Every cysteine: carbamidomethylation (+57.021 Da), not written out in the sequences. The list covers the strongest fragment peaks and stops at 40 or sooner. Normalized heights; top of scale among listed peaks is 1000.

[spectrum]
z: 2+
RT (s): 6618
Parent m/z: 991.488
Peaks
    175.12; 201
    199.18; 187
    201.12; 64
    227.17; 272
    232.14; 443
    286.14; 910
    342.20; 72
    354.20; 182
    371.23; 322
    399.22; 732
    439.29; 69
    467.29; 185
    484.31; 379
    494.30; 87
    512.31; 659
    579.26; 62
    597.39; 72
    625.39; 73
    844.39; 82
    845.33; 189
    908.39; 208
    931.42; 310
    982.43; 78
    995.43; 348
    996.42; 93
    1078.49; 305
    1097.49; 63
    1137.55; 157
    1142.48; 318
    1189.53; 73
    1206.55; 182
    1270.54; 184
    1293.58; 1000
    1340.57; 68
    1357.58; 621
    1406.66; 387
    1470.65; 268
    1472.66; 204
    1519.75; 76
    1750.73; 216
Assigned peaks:
m/z 175.12: y1
m/z 199.18: internal LL-CO
m/z 201.12: internal IS
m/z 227.17: internal LL
m/z 286.14: b3
m/z 342.20: internal DLL
m/z 371.23: a4
m/z 399.22: b4
m/z 484.31: a5
m/z 494.30: b5-H2O
m/z 512.31: b5
m/z 579.26: y4
m/z 597.39: a6
m/z 625.39: b6
m/z 844.39: y8-CH4SO
m/z 908.39: y8
m/z 931.42: y9-CH4SO
m/z 995.43: y9
m/z 1078.49: y10-CH4SO
m/z 1142.48: y10
m/z 1206.55: y11-CH4SO
m/z 1270.54: y11
m/z 1293.58: y12-CH4SO
m/z 1340.57: y12-NH3
m/z 1357.58: y12
m/z 1406.66: y13-CH4SO
m/z 1470.65: y13
m/z 1519.75: y14-CH4SO
Proposed peptide: LGDLLISQFSGSNAEQM[Oxidation]R (99%)
Modifications: oxidation on M17; Calculated mass: 1980.9575 Da; Explained intensity: 81%; Bonds covered: 10 of 17; Protein: Rho guanine nucleotide exchange factor 2 (Arhgef2, Q60875); Position in protein: 319-336; Residues whose order the peaks leave open: L1-D3, G11-A14, E15-M17

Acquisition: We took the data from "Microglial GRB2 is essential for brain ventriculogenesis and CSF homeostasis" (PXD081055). The biological material was derived from Mus musculus. The sample: material: whole brain; genotype: microglia-specific Grb2 knockout (Cx3cr1-Cre Grb2 fl/fl); health: hydrocephalus. enzyme=trypsin. Instrument = Q Exactive Plus; fragmentation = HCD.